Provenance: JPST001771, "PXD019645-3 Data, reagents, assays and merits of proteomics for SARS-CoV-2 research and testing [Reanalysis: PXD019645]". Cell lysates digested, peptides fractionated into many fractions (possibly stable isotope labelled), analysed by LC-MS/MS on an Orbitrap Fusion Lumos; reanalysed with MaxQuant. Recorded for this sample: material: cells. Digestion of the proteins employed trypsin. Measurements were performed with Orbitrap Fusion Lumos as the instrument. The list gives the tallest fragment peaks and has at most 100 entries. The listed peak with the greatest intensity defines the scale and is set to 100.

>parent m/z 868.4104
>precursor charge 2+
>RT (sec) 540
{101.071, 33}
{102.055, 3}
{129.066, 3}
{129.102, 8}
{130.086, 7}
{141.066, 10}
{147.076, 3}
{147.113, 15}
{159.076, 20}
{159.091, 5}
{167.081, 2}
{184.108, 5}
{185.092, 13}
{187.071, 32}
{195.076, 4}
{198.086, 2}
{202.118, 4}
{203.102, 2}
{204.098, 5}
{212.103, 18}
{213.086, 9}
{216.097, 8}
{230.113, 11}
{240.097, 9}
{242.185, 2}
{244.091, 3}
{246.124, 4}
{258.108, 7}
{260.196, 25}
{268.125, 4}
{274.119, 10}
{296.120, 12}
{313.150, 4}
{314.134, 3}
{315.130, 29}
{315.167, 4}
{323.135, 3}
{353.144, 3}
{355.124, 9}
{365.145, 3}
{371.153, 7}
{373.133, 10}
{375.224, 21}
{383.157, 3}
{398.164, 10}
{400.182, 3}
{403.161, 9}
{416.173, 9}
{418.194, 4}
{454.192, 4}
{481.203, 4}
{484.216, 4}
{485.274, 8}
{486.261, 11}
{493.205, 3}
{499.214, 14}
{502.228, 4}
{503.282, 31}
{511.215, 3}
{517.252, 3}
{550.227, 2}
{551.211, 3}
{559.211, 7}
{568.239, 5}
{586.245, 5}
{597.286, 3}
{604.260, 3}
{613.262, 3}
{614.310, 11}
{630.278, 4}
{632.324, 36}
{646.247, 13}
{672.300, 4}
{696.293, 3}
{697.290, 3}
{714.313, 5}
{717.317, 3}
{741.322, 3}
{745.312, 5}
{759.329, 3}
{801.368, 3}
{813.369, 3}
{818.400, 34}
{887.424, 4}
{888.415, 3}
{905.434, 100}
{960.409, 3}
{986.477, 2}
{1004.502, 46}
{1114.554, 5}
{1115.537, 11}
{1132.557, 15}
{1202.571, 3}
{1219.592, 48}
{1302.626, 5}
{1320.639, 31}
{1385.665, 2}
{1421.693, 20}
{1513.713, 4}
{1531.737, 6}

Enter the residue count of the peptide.
A total of 15 residues.

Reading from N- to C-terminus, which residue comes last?
K, that is, lysine.

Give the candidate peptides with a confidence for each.
#1 GEQTTSQVSWEQDLK | 99%

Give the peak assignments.
147.113 (y1+); 260.196 (y2+); 375.224 (y3+); 503.282 (y4+); 632.324 (y5+); 818.400 (y6+); 905.434 (y7+); 1004.502 (y8+); 1132.557 (y9+); 1219.592 (y10+); 1320.639 (y11+); 1421.693 (y12+); 187.071 (b2+); 315.130 (b3+); 416.173 (b4+); 604.260 (b6+); 129.102 (y1-H2O+); 130.086 (y1-NH3+); 242.185 (y2-H2O+); 485.274 (y4-H2O+); 614.310 (y5-H2O+); 887.424 (y7-H2O+); 888.415 (y7-NH3+); 1114.554 (y9-H2O+); 1115.537 (y9-NH3+); 1202.571 (y10-NH3+); 1302.626 (y11-H2O+); 1531.737 (y13-H2O+); 398.164 (b4-H2O+); 499.214 (b5-H2O+); 586.245 (b6-H2O+); 813.369 (b8-H2O+); 159.076 (a2+); 185.092 (int(TT-H2O)); 198.086 (int(SQ-H2O)); 202.118 (int(QT-CO)); 203.102 (int(TT)); 212.103 (int(QT-H2O)); 216.097 (int(SQ)); 230.113 (int(QT)); 240.097 (int(EQ-H2O)); 244.091 (int(QD)); 246.124 (int(SW-CO)); 258.108 (int(EQ)); 274.119 (int(SW)); 315.167 (int(SQV)); 355.124 (int(EQD-H2O)); 373.133 (int(EQD)); 403.161 (int(SWE)); 418.194 (int(QTTS)); 502.228 (int(VSWE)); 559.211 (int(WEQD)); 101.071 (immonium Q); 102.055 (immonium E); 159.091 (immonium W)